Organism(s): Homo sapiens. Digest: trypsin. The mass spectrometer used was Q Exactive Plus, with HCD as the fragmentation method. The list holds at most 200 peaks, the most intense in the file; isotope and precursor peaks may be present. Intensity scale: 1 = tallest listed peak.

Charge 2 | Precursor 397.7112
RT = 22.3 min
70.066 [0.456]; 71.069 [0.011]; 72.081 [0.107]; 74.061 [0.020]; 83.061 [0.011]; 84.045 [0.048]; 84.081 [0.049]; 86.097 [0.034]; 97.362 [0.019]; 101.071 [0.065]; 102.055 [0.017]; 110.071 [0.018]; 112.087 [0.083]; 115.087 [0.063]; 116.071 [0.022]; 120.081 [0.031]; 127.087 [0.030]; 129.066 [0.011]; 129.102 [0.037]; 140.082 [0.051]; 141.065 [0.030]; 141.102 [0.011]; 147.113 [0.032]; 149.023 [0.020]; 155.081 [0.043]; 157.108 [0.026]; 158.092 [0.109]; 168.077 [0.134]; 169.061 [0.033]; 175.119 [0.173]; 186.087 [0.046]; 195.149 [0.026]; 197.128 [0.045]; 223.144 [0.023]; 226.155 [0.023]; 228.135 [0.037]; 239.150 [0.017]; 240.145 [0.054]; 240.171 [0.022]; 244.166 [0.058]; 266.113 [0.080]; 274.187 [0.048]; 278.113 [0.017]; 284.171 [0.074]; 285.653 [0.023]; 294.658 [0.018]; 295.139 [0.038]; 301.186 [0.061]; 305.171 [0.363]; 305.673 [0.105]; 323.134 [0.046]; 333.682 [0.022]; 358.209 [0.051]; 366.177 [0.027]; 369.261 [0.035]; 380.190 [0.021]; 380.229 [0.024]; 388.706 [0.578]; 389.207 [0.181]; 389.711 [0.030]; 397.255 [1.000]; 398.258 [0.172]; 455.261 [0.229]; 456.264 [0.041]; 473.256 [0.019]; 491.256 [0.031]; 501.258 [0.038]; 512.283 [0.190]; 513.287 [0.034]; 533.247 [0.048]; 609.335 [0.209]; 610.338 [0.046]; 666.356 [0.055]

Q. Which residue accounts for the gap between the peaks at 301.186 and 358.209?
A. The gap comes to 57.023. The residue that fits is glycine (G), residue mass 57.021.

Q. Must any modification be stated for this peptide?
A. Modifications to report: none.

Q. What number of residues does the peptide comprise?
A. The peptide has 9 residues.

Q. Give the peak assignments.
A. 147.113 is y1+ +K | 244.166 is y2+ +P | 301.186 is y3+ +G | 358.209 is y4+ +G | 455.261 is y5+ +P | 228.135 is y5++ | 512.283 is y6+ +G | 609.335 is y7+ +P | 305.171 is y7++ | 666.356 is y8+ +G | 333.682 is y8++ | 186.087 is b2+ +QG | 129.102 is y1-H2O+ | 226.155 is y2-H2O+ | 168.077 is b2-H2O+ | 169.061 is b2-NH3+ | 266.113 is b3-NH3+ | 323.134 is b4-NH3+ | 533.247 is b7-H2O+ | 101.071 is a1+ | 158.092 is a2+ | 388.706 is p-H2O++ | 127.087 is internal-GP-CO | 155.081 is internal-GP | 366.177 is internal-PGPGG | 70.066 is Imm-P | 84.045 is Imm-Q-NH3 | 84.081 is Imm-K-NH3 | 71.069 is Imm-P 13C | 305.673 is y7++ 13C | 389.207 is p-H2O++ 13C | 389.711 is p-H2O++ 13C2 | 456.264 is y5+ 13C | 513.287 is y6+ 13C | 610.338 is y7+ 13C

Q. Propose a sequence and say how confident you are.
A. QGPGPGGPK - 99%